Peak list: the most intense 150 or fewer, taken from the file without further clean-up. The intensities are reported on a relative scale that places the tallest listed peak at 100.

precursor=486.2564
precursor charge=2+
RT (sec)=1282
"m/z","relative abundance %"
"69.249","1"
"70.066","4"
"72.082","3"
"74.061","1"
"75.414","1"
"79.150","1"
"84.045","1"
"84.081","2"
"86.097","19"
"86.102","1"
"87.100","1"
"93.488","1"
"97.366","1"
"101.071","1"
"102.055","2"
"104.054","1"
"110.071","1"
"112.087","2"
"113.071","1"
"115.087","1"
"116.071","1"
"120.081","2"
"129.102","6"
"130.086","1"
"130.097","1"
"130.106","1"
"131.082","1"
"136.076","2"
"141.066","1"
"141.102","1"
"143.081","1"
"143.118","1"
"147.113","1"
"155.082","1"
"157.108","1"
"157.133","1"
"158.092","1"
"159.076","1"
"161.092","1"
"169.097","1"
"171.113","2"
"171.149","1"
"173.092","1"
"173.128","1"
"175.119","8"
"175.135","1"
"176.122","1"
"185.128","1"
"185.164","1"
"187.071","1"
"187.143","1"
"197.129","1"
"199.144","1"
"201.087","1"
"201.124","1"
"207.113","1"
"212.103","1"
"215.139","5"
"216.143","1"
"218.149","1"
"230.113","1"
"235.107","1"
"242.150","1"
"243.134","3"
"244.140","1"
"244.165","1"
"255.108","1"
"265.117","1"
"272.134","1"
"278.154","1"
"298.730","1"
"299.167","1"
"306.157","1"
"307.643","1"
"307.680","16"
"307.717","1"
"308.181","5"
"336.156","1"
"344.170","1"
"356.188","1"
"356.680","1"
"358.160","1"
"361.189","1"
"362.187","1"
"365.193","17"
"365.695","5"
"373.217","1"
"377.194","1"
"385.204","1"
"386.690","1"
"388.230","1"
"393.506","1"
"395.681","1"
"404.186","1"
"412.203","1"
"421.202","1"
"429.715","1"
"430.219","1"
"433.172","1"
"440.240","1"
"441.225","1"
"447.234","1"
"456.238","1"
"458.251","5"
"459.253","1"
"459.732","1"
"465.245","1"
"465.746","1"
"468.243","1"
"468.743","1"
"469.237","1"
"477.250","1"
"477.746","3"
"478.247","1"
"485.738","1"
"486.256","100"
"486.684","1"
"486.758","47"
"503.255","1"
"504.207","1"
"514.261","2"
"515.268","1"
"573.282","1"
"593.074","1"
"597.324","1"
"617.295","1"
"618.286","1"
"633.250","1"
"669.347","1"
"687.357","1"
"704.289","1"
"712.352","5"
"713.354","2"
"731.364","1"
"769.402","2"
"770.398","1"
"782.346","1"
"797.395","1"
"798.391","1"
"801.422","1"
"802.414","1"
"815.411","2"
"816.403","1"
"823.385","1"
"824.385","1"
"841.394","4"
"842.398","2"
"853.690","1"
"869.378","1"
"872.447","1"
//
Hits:
  LEDRPWR | fairly confident
Modifications: none; Chemical formula: C43H66N14O12; Monoisotopic mass: 970.4985 Da; Intensity explained: 83%; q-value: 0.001; Species: Paracoccus denitrificans; Observed mass: 970.498 Da
Fragment annotation: 70.066 [immonium P]; 84.045 [immonium E-H2O]; 86.097 [immonium L/I]; 87.100 [immonium L/I iso1]; 102.055 [immonium E]; 112.087 [immonium R-NH3]; 157.108 [y1-H2O+]; 158.092 [y1-NH3+]; 175.119 [y1+]; 176.122 [y1+ iso1]; 215.139 [a2+]; 216.143 [a2+ iso1]; 243.134 [b2+]; 244.140 [int DR-CO]; 272.134 [int DR]; 299.167 [y4-NH3++]; 306.157 [b5++]; 307.680 [y4++]; 308.181 [y4++ iso1]; 344.170 [y2-NH3+]; 356.188 [y5-H2O++]; 356.680 [y5-NH3++]; 358.160 [b3+]; 365.193 [y5++]; 365.695 [y5++ iso1]; 421.202 [y6-NH3++]; 429.715 [y6++]; 430.219 [y6++ iso1]; 440.240 [y3-H2O+]; 441.225 [y3-NH3+]; 458.251 [y3+]; 459.253 [y3+ iso1]; 477.250 [precursor-H2O++]; 477.746 [precursor-NH3++]; 478.247 [precursor-NH3++ iso1]; 486.256 [precursor++]; 486.758 [precursor++ iso1]; 514.261 [b4+]; 515.268 [b4+ iso1]; 597.324 [y4-NH3+]; 712.352 [y5-NH3+]; 713.354 [y5-NH3+ iso1]; 769.402 [a6+]; 770.398 [a6+ iso1]; 797.395 [b6+]; 841.394 [y6-NH3+]; 842.398 [y6-NH3+ iso1]
Probable second peptide in the scan: VAALNDVNR/2 at m/z 486.27, with 171.113 [b2+]; 242.150 [b3+]; 388.230 [y3+]; 503.255 [y4+]; 617.295 [y5+]; 801.422 [y7+]

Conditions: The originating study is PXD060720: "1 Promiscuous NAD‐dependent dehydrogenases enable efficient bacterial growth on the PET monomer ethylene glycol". The analysed material came from Paracoccus denitrificans SD1. Recorded for this sample: material: cells. Digestion protease: trypsin. The instrument was Orbitrap Exploris 480, and the fragmentation method was HCD.